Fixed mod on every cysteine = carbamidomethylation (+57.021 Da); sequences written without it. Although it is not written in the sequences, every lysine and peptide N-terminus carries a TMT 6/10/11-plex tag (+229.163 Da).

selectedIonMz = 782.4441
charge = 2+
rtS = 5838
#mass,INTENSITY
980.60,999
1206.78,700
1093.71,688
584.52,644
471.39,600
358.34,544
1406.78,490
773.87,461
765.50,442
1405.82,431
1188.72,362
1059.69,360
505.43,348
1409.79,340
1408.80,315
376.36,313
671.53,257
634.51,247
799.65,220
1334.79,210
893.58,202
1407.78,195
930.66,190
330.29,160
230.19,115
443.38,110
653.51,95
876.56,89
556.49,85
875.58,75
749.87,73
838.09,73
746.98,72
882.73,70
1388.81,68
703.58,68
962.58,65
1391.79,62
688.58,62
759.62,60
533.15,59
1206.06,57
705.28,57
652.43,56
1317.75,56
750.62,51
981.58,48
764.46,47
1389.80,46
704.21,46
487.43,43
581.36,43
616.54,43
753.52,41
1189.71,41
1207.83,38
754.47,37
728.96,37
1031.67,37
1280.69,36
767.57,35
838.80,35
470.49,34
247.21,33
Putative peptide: QLLSQMEEK [confident]
Modifications: only the fixed ones
Theoretical neutral mass: 1562.8744 Da
Share of listed intensity explained: 70%
Bonds covered: 8 of 8
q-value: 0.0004
Protein: Golgin subfamily A member 4 (GOLGA4, Q13439)
Species: Homo sapiens
Precursor neutral mass: 1562.874 Da
Order taken from the database: none
Assignments: 330.29 = a1, 358.34 = b1, 376.36 = y1, 443.38 = a2, 471.39 = b2, 487.43 = y2-H2O, 505.43 = y2, 556.49 = a3, 584.52 = b3, 616.54 = y3-H2O, 634.51 = y3, 653.51 = b4-H2O, 671.53 = b4, 765.50 = y4, 773.87 = precursor-H2O²⁺, 799.65 = b5, 875.58 = y5-H2O, 876.56 = y5-NH3, 893.58 = y5, 930.66 = b6, 962.58 = y6-H2O, 980.60 = y6, 981.58 = y6 13C, 1031.67 = a7, 1059.69 = b7, 1093.71 = y7, 1188.72 = b8, 1206.78 = y8, 1207.83 = y8 13C

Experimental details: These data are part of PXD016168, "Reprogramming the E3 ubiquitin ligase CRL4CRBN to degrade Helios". Sample species: Homo sapiens. Recorded for this sample: run type: fraction series; strain: Jurkat; material: cells; health: T-cell acute lymphoblastic leukemia cell line; time: 4 hours; tmt channels: vehicle (DMSO) x3, ALV1 1 µM, ALV2 1 µM; fraction: 24. Cleavage enzyme: trypsin. Run on Orbitrap Fusion Lumos, fragmented with CID. Fragments were measured at unit resolution, so match them within 0.5 m/z.